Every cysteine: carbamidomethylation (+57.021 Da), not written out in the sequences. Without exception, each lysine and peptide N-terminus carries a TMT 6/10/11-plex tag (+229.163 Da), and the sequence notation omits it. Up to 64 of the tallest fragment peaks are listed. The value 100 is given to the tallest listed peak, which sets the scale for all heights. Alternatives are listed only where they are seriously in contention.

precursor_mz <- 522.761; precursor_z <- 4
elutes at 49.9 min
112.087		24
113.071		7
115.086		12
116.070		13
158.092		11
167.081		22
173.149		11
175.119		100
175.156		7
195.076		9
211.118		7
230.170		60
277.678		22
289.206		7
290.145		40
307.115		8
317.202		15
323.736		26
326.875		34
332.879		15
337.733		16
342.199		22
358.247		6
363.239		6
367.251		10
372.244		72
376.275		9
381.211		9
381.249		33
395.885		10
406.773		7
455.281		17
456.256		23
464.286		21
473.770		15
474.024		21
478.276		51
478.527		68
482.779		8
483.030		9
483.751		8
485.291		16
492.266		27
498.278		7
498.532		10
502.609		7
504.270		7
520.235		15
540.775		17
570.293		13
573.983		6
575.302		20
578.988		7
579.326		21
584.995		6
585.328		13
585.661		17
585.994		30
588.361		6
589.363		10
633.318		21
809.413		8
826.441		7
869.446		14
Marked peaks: [(175.119, "y_1"), (290.145, "y_2"), (520.235, "y_4"), (633.318, "y_5"), (492.266, "y_8(2+)"), (317.202, "b_1"), (337.733, "b_2(2+)"), (158.092, "y_1-NH3"), (869.446, "y_7-NH3"), (483.751, "y_8-NH3(2+)"), (575.302, "y_10-H3PO4(2+)"), (372.244, "b_3-H3PO4(2+)"), (504.270, "b_5-H3PO4(2+)"), (289.206, "a_1"), (112.087, "R-NH3 immonium"), (230.170, "cleaved tag")]
Proposed peptides:
  SKS(ph)PS(ph)PPRLTEDR	0.99
Chemical formula: C77[13C]8H146N22[15N]2O32P2
Calculated mass: 2087.0219 Da
Bonds covered: 7 of 12
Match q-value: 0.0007
Source protein: Apoptotic chromatin condensation inducer in the nucleus (ACIN1, Q9UKV3)
Measured neutral mass: 2087.015 Da
Order not fixed by the main ion series: S3-S5, P6-R8, T10-E11

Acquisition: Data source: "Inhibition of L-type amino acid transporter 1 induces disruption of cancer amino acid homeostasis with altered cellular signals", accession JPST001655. The sample is from Homo sapiens. Phosphoproteomics of three human biliary tract cancer cell lines treated briefly with the LAT1 inhibitor JPH203 versus untreated controls. Cells were treated for 15 or 30 minutes to find immediate phosphorylation signaling changes. The sample: material: biliary tract cancer cells; strain: KKU-100; time: 15 min; extract: Fe(III)-IMAC phosphopeptide enrichment. Proteins were subjected to digestion with trypsin. MS/MS acquired on Q Exactive.